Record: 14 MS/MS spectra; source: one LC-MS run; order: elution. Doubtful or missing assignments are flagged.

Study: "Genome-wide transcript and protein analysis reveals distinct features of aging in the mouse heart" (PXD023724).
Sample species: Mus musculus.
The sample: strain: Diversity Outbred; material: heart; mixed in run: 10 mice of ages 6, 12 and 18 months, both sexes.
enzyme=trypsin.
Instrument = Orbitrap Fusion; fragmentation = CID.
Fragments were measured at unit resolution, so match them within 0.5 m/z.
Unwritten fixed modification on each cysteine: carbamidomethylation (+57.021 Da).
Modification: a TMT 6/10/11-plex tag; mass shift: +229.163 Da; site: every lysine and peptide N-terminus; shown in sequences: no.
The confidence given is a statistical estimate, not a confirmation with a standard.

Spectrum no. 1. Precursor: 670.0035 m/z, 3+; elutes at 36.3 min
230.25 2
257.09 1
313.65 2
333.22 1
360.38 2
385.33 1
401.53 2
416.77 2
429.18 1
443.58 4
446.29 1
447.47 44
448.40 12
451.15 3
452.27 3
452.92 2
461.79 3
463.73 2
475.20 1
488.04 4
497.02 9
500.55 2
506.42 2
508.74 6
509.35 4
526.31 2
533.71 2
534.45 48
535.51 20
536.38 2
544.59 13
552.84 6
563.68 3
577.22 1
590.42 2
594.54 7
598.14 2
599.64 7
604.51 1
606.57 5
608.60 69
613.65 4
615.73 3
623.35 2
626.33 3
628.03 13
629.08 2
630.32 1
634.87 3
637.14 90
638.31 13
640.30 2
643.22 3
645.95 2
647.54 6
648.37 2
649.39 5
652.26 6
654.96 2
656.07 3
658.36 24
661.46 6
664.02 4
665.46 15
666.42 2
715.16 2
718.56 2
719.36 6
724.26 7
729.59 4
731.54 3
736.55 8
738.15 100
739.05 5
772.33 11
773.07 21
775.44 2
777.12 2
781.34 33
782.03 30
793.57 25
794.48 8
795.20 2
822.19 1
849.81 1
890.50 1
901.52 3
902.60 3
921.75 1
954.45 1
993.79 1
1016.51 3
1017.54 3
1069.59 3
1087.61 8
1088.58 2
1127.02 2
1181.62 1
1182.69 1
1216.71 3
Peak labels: 738.15 -> b(13) 2+, 637.14 -> b(11) 2+, 608.60 -> b(10) 2+, 534.45 -> y(3), 447.47 -> y(2), 781.34 -> b(14) 2+, 793.57 -> y(6), 535.51 -> y(3) iso1, 665.46 -> y(4), 628.03 -> b(11)-H2O 2+, 544.59 -> b(9) 2+, 448.40 -> y(2) iso1, 772.33 -> b(14)-H2O 2+, 497.02 -> y(8) 2+, 736.55 -> y(5), 1087.61 -> b(9), 794.48 -> y(6) iso1, 647.54 -> y(4)-H2O, 901.52 -> b(7), 1016.51 -> b(8), 626.33 -> b(4), 1069.59 -> b(9)-H2O, 1017.54 -> b(8) iso1, 718.56 -> y(5)-H2O, 1088.58 -> b(9) iso1, 648.37 -> y(4)-H2O iso1, 666.42 -> y(4) iso1
Sequence: HSGDFGADAQGAMSKA
Confidence: 0.99
Calculated monoisotopic mass: 2006.9886 Da
Mass error: +0.1 ppm
Intensity explained: 67%
Source protein: Myoglobin (Mb, P04247)
Residues: 120-135
Organism: Mus musculus

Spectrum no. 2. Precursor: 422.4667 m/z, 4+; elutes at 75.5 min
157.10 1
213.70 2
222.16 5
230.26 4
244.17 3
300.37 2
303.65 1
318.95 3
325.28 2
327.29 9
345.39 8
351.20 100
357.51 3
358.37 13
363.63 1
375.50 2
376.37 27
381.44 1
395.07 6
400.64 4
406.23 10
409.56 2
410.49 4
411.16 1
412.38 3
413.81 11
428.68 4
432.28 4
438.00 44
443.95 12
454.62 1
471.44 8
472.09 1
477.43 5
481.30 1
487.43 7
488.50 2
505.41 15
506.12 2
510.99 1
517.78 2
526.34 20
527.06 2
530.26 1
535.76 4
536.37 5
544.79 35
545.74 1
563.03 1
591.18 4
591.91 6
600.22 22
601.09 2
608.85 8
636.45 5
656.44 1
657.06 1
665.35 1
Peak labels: 544.79 -> y(7) 2+, 376.37 -> y(1), 526.34 -> b(7) 2+, 505.41 -> y(2), 358.37 -> b(1) or y(1)-H2O, 608.85 -> y(8) 2+, 471.44 -> b(2), 591.91 -> b(8) 2+, 636.45 -> y(3)
Sequence: QIQDAIDMEK, carrying a calcium ion in place of two protons (+37.947 Da) at an undetermined site
Confidence: 0.90
Source protein: ATP synthase peripheral stalk subunit b, mitochondrial (Atp5pb, Q9CQQ7)
Residues: 145-154
Organism: Mus musculus

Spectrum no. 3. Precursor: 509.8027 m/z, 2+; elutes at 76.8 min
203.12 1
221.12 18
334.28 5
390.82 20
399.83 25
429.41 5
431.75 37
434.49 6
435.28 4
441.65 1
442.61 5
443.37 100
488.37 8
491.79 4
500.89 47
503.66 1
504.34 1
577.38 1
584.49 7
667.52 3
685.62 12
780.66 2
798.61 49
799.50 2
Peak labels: 798.61 -> b(6), 500.89 -> precursor-H2O 2+, 221.12 -> y(2), 685.62 -> b(5), 488.37 -> y(5)-H2O, 584.49 -> b(4), 334.28 -> y(3), 667.52 -> b(5)-H2O, 780.66 -> b(6)-H2O, 799.50 -> b(6) iso1, 577.38 -> y(6), 203.12 -> y(2)-H2O
Sequence: IVAATLSD
Confidence: 0.99
Calculated monoisotopic mass: 1017.5909 Da
Mass error: -0.1 ppm
Intensity explained: 43%
Source protein: Aspartate aminotransferase, cytoplasmic (Got1, P05201)
Residues: 306-313
Organism: Mus musculus

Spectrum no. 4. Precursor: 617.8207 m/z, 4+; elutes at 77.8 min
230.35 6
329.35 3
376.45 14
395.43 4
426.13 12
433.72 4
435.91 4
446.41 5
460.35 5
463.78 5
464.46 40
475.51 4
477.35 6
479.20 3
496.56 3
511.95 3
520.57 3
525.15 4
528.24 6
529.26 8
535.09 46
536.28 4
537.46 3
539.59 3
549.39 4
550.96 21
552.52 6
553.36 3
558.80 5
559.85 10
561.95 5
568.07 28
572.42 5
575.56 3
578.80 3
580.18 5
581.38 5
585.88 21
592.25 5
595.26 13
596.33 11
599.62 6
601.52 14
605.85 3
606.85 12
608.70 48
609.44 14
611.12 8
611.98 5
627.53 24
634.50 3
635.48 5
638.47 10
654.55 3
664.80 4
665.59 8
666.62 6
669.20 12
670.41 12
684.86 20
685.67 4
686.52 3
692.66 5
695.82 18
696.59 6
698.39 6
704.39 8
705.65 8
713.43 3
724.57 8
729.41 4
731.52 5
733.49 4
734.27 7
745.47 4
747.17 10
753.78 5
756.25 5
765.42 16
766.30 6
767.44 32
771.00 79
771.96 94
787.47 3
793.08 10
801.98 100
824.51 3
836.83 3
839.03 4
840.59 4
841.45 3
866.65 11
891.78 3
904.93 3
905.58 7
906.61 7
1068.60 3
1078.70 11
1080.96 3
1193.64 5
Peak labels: 801.98 -> y(9) 2+, 535.09 -> y(9) 3+, 464.46 -> y(7) 3+, 767.44 -> b(4), 695.82 -> y(7) 2+, 376.45 -> y(1), 1078.70 -> b(7), 866.65 -> b(5), 793.08 -> y(9)-H2O 2+, 638.47 -> y(3), 1193.64 -> b(8), 460.35 -> b(2), 475.51 -> y(2)
Sequence: TECFVPDDKEEYVK, carrying a sodium ion in place of a proton (+21.982 Da) at an undetermined site
Confidence: 0.90
Source protein: Myosin-6 (Myh6, Q02566)
Residues: 35-48
Organism: Mus musculus

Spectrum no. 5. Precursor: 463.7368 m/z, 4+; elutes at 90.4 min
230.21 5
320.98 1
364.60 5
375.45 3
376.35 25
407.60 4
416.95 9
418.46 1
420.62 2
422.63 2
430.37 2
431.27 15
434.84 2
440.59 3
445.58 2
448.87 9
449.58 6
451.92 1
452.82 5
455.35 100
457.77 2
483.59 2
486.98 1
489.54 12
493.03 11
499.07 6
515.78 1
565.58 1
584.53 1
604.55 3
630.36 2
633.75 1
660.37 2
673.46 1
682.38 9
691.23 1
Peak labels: 376.35 -> y(1), 489.54 -> y(2), 682.38 -> b(9) 2+, 604.55 -> y(3)
Sequence: LSYTQQMEDLK with a calcium ion in place of two protons (+37.947 Da); the site is not settled
Confidence: 0.40
Runners-up: anything else 0.60

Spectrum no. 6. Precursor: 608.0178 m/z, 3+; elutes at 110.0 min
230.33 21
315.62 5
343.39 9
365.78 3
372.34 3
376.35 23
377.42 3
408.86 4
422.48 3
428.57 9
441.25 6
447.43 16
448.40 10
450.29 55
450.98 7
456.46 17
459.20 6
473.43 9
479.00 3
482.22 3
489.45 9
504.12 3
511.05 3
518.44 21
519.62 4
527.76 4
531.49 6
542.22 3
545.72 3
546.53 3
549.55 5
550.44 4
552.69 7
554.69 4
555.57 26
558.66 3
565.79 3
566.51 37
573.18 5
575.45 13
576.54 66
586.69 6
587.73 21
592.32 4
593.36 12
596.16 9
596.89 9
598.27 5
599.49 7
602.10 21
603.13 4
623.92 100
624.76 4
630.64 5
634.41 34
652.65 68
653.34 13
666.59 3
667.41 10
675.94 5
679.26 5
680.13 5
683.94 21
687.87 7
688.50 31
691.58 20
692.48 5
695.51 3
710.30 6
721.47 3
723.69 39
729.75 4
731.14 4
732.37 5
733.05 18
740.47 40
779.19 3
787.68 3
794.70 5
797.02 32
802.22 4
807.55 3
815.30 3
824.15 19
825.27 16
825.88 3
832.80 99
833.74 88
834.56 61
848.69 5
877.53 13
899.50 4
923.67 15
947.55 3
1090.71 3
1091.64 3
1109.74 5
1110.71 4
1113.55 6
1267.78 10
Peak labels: 623.92 -> b(10) 2+, 652.65 -> b(4), 576.54 -> y(3), 450.29 -> y(6) 2+, 740.47 -> y(12) 2+, 723.69 -> b(5), 566.51 -> b(9) 2+, 634.41 -> y(10) 2+, 555.57 -> b(3), 376.35 -> y(1), 683.94 -> y(11) 2+, 691.58 -> y(4), 456.46 -> b(2), 923.67 -> b(7), 667.41 -> b(11) 2+, 1267.78 -> y(10), 428.57 -> a(2), 489.45 -> y(2), 343.39 -> b(1), 692.48 -> y(4) iso1, 794.70 -> b(6), 899.50 -> y(6), 377.42 -> y(1) iso1
Sequence: LLVPAAEGEDSLK + a sodium ion in place of a proton (+21.982 Da) (site open)
Confidence: 0.90
Source protein: KH domain-containing RNA-binding protein QKI (Qki, Q9QYS9)
Residues: 178-190
Organism: Mus musculus

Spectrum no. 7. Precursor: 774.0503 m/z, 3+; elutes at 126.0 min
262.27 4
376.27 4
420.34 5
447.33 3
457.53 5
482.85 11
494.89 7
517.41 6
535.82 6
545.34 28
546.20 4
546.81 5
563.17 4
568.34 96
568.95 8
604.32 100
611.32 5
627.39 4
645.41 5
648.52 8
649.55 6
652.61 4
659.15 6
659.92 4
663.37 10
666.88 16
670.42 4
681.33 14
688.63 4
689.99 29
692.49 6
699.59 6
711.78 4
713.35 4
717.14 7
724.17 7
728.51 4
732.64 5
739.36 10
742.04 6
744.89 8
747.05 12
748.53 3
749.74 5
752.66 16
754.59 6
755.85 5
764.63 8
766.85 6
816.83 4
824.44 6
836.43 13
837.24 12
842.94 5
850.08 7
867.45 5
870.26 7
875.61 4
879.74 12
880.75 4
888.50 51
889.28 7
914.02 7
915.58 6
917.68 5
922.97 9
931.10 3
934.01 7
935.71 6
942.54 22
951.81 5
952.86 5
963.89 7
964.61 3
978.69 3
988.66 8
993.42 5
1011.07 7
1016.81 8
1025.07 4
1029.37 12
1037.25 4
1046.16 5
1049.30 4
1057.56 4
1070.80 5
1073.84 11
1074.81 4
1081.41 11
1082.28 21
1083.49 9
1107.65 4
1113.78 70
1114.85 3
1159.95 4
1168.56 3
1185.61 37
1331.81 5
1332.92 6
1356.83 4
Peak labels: 604.32 -> b(9) 2+, 1113.78 -> y(10), 888.50 -> y(16) 2+, 689.99 -> y(12) 2+, 545.34 -> b(3), 942.54 -> b(7), 879.74 -> b(14) 2+ or y(16)-H2O 2+, 1073.84 -> b(18) 2+, 922.97 -> b(15) 2+, 1016.81 -> y(9), 517.41 -> a(3), 917.68 -> y(8), 546.20 -> b(3) iso1, 1114.85 -> y(10) iso1
Sequence: GEEPGQDQDPVQLLSGFPR with a sodium ion in place of a proton (+21.982 Da); the site is not settled
Confidence: 0.90
Source protein: UBX domain-containing protein 1 (Ubxn1, Q922Y1)
Residues: 248-266
Organism: Mus musculus

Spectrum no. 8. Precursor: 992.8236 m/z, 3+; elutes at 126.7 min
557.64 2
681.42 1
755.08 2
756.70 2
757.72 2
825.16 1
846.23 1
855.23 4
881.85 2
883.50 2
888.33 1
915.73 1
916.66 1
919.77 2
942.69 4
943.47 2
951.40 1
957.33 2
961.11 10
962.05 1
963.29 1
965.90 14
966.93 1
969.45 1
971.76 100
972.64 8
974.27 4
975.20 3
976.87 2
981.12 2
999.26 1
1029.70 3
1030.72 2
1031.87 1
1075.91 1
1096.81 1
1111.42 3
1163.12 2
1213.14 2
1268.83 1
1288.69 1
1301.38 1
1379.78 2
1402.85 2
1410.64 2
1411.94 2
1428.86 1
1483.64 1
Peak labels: 965.90 -> b(16)-H2O 2+ or b(16)-NH3 2+, 974.27 -> b(16) 2+, 855.23 -> y(14) 2+, 1029.70 -> y(7), 919.77 -> y(15) 2+, 881.85 -> b(14) 2+, 1030.72 -> y(7) iso1
Sequence: TSTEM[Oxidation]SQEEAEGTLADLCPAVLK + a sodium ion in place of a proton (+21.982 Da) (site open)
Confidence: 0.40
Runners-up: anything else 0.60

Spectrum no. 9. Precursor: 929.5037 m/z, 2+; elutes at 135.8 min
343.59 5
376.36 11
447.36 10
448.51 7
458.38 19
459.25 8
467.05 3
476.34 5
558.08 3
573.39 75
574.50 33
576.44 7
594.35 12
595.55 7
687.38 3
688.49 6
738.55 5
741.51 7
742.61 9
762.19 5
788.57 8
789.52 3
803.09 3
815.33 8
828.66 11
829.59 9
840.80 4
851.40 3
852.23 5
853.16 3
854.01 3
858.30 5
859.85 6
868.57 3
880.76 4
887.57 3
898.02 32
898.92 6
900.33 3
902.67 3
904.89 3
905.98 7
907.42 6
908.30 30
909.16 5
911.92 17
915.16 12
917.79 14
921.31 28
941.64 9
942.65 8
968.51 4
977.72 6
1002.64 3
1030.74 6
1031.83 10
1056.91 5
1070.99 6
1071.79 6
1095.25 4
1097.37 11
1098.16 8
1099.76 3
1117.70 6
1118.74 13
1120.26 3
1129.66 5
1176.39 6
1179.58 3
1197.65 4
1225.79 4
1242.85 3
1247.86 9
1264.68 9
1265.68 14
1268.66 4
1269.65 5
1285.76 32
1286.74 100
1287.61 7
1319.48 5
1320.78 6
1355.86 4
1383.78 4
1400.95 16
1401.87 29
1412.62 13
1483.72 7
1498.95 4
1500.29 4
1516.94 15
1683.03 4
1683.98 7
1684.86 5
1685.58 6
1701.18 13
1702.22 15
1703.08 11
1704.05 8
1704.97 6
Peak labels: 573.39 -> b(3), 574.50 -> b(3) iso1, 1285.76 -> y(9), 458.38 -> b(2), 1400.95 -> y(10), 594.35 -> y(3), 828.66 -> y(5), 376.36 -> y(1), 447.36 -> y(2), 1264.68 -> b(9), 941.64 -> y(6), 459.25 -> b(2) iso1, 788.57 -> b(5), 576.44 -> y(3)-H2O, 741.51 -> y(4), 1117.70 -> b(8), 1030.74 -> b(7), 1268.66 -> y(9)-NH3, 687.38 -> b(4), 789.52 -> b(5) iso1, 1002.64 -> a(7), 1099.76 -> b(8)-H2O
Sequence: LDN[Deamidated]NTELSFFAK
Confidence: 0.98
Calculated monoisotopic mass: 1856.9926 Da
Mass error: +0.1 ppm
Intensity explained: 30%
Source protein: Isocitrate dehydrogenase [NADP] cytoplasmic (Idh1, O88844)
Residues: 346-357
Organism: Mus musculus

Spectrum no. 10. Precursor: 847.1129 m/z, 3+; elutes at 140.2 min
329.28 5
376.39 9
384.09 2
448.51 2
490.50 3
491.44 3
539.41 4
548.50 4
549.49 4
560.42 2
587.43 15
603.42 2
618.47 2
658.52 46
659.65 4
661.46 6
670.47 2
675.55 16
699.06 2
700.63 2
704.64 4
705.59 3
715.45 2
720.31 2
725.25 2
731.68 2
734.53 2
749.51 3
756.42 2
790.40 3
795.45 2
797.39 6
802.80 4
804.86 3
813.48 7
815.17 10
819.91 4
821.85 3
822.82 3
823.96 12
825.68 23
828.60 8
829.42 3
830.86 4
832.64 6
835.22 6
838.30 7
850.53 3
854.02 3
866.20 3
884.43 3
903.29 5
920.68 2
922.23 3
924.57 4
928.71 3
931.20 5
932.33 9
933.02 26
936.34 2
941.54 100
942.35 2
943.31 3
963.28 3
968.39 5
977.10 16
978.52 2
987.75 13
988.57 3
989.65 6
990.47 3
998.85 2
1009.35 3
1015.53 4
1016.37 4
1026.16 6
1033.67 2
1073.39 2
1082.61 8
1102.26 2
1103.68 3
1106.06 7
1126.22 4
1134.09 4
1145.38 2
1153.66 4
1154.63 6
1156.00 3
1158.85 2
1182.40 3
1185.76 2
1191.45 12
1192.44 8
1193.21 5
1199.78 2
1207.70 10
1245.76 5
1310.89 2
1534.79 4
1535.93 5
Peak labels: none made
Sequence: none found

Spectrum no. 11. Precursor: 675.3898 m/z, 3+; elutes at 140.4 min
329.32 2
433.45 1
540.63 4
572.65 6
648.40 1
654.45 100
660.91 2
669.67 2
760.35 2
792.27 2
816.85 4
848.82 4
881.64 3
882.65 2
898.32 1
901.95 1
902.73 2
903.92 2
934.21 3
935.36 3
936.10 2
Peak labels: none made
Sequence: no reliable match

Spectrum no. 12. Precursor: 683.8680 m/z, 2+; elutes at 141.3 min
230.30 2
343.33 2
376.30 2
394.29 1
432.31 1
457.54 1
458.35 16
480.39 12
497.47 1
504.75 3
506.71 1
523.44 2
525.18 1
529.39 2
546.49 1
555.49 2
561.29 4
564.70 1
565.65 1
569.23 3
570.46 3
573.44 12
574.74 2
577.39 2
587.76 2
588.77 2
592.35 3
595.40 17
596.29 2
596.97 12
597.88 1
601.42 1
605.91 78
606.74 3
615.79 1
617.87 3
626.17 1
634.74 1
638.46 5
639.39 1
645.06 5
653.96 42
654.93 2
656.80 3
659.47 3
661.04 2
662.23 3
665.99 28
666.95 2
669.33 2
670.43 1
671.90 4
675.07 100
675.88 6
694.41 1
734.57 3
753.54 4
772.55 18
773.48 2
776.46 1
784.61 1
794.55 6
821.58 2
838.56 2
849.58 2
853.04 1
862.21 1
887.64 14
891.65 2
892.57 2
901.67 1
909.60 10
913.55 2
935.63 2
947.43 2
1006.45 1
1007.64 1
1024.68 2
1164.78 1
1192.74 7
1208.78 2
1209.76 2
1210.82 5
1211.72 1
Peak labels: 675.07 -> precursor-H2O 2+, 772.55 -> y(6), 595.40 -> b(3), 887.64 -> y(7), 480.39 -> b(2), 1192.74 -> b(8), 659.47 -> y(5), 773.48 -> y(6) iso1, 596.29 -> b(3) iso1
Sequence: LDDLINWAR, carrying a sodium ion in place of a proton (+21.982 Da) at an undetermined site
Confidence: 0.90
Source protein: NADH dehydrogenase [ubiquinone] iron-sulfur protein 7, mitochondrial (Ndufs7, Q9DC70)
Residues: 78-86
Organism: Mus musculus

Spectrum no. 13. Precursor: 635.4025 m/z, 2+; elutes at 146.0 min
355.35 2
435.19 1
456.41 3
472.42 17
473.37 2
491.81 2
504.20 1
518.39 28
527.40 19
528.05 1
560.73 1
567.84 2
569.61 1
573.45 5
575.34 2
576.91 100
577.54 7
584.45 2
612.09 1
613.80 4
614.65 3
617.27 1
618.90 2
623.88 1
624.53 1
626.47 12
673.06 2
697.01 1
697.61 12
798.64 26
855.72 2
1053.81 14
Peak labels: 798.64 -> b(5), 472.42 -> y(5), 1053.81 -> b(8), 626.47 -> precursor-H2O 2+, 697.61 -> b(4), 573.45 -> y(6), 473.37 -> y(5) iso1
Sequence: QLLLTPSAVV
Confidence: 0.85
Runners-up: anything else 0.15
Calculated monoisotopic mass: 1268.7907 Da
Mass error: -0.2 ppm
Intensity explained: 31%
Source protein: Unconventional myosin-Ic (Myo1c, Q9WTI7)
Residues: 939-948
Organism: Mus musculus

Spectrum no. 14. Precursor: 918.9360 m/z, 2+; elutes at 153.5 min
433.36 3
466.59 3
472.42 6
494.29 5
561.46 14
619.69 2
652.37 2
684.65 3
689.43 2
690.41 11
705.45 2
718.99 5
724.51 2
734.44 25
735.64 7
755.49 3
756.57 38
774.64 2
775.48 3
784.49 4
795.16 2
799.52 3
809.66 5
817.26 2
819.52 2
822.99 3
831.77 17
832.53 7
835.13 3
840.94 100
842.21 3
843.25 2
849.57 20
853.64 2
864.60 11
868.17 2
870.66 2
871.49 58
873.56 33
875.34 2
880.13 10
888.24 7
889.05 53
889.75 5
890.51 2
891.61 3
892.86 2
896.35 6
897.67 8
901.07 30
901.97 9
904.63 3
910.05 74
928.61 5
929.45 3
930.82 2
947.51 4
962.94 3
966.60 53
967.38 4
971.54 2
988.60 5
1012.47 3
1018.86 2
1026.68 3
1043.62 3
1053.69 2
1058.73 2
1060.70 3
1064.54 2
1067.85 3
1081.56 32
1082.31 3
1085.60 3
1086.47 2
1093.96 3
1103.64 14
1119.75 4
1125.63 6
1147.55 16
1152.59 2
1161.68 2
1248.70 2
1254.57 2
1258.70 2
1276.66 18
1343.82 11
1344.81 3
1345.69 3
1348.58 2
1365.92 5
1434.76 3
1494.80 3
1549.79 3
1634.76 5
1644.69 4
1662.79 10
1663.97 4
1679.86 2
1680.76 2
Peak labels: 910.05 -> precursor-H2O 2+, 734.44 -> b(4), 849.57 -> b(5), 1276.66 -> b(8), 1147.55 -> b(7), 561.46 -> y(4), 1103.64 -> y(8), 690.41 -> y(5), 1662.79 -> b(11), 735.64 -> b(4) iso1, 472.42 -> b(2), 988.60 -> y(7), 1663.97 -> b(11) iso1, 1085.60 -> y(8)-H2O, 1549.79 -> b(10), 1494.80 -> y(11), 971.54 -> y(7)-NH3, 1258.70 -> b(8)-H2O, 1348.58 -> y(10)-NH3
Sequence: IEFDDFEECLLR with a sodium ion in place of a proton (+21.982 Da) (unlocalised)
Confidence: 0.90
Source protein: NADH dehydrogenase [ubiquinone] iron-sulfur protein 5 (Ndufs5, Q99LY9)
Residues: 58-69
Organism: Mus musculus